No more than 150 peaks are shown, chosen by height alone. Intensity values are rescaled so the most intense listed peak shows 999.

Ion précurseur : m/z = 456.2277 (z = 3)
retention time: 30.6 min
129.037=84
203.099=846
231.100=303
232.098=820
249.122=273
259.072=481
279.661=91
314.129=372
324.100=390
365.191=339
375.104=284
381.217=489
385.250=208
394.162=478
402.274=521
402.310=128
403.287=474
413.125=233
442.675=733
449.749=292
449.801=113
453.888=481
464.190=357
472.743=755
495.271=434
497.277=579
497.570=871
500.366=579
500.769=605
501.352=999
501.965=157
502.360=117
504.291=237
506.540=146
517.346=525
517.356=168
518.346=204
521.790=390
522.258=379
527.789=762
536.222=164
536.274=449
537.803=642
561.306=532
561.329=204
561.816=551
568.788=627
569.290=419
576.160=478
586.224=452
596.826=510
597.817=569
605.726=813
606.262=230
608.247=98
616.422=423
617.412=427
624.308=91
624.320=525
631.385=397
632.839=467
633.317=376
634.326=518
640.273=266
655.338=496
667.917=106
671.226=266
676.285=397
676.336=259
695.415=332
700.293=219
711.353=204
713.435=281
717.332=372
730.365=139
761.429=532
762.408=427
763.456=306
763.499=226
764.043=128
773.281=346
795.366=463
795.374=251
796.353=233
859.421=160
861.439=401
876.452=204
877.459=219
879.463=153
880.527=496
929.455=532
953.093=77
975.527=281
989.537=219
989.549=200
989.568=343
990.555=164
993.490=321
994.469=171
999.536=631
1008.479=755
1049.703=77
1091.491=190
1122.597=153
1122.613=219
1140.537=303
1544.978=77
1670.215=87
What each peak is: 402.274 = y3+; 501.352 = y4+; 761.429 = y6+; 381.217 = y6++; 876.452 = y7+; 989.549 = y8+; 495.271 = y8++; 568.788 = y9++; 633.317 = y10++; 231.100 = b2+; 385.250 = y3-NH3+; 859.421 = y7-NH3+; 624.308 = y10-H2O++; 203.099 = a2+; 569.290 = y9++ isotope; 877.459 = y7+ isotope; 990.555 = y8+ isotope
Candidate peptides:
1. TEM[Oxidation]LDMEVVRK	90%
Theoretical neutral mass: 1365.6632 Da | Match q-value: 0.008 | Protein's organism: Candidatus Lokiarchaeum | Observed mass: 1365.661 Da

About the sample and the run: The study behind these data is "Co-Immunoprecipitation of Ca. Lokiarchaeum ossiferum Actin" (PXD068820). Sample origin: Candidatus Lokiarchaeum ossiferum. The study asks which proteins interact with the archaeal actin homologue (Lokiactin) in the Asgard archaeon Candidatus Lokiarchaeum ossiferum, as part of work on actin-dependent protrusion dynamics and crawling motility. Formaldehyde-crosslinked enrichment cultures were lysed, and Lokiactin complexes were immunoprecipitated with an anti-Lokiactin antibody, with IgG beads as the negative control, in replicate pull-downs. Mild formaldehyde crosslinking, detergent lysis, anti-Lokiactin or IgG magnetic-bead IP; on-bead LysC/trypsin digestion, C18 StageTips; nanoLC (Aurora C18, 60 min gradient) on timsTOF HT in DDA-PASEF mode; FragPipe label-free quantification. Sample details: material: formaldehyde-crosslinked cell lysate; treatment: IgG beads (control); extract: immunoprecipitation, on-bead digest. Proteolytic enzyme: trypsin. The mass spectrometer was timsTOF HT.